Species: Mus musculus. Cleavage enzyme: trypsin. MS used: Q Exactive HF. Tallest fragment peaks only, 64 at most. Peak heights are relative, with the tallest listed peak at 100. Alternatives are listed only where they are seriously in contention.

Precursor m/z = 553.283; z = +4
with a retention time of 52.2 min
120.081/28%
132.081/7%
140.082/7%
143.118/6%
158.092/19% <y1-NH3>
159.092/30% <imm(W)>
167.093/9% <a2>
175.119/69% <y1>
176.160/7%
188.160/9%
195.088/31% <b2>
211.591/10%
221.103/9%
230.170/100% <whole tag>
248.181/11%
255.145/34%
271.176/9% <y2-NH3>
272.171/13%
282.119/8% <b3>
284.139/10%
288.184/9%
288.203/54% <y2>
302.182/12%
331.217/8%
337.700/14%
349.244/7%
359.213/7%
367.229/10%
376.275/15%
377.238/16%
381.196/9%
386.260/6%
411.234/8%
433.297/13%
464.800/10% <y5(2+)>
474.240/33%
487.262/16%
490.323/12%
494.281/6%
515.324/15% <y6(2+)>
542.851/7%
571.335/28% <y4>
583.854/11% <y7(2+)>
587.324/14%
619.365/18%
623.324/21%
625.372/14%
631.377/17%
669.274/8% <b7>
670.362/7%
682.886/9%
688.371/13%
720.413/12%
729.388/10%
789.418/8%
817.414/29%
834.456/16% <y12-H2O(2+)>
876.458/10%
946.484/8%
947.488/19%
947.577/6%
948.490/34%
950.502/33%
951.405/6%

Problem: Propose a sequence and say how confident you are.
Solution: HGSWGSGLDM(+15.99)HTK(+229.16)PWIR (confidence 99%)